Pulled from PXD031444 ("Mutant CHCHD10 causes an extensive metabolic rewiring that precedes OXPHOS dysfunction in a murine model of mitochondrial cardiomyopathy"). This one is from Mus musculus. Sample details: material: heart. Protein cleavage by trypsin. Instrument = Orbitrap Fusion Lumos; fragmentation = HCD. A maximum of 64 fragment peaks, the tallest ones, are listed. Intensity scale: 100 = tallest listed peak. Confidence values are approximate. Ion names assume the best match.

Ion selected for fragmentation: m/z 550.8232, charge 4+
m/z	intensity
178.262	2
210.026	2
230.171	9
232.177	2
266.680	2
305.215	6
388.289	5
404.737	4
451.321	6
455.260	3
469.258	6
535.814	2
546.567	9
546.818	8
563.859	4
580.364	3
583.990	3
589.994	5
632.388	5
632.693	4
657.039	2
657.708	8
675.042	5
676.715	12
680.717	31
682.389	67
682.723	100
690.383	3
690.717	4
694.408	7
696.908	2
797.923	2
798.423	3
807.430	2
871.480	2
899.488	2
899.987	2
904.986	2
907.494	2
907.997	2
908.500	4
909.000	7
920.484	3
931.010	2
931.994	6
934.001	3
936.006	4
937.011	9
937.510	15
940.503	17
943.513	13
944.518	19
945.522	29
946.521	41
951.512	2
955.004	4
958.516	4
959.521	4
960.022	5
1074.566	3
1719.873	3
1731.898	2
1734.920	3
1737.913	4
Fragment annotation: 451.321 = y1 | 580.364 = y2 | 694.408 = y3 | 563.859 = y4++ | 632.388 = y5++ | 696.908 = y6++ | 266.680 = b2++ | 404.737 = b4++ | 937.510 = b5 | 469.258 = b5++ | 1074.566 = b6 | 583.990 = b9+++ | 920.484 = b5-NH3 | 546.567 = precursor-NH3++++ | 305.215 = cleaved tag | 546.818 = precursor-NH3++++ M+1
Proposed peptide: (tmtpro)-ARFEEHK(tmtpro)NEK(tmtpro)
Estimated confidence: 0.90
Close rivals: none
Modifications: a TMTpro tag on the N-terminus, a TMTpro tag on K7 and a TMTpro tag on K10 | Chemical formula: C79[13C]21H161N21[15N]6O27 | Monoisotopic mass: 2199.2582 Da | Precursor mass error: +2.5 ppm | Explained intensity: 16% | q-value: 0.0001 | Protein's organism: Mus musculus | Neutral mass: 2199.264 Da | Residues whose order the peaks leave open: A1-R2, F3-E4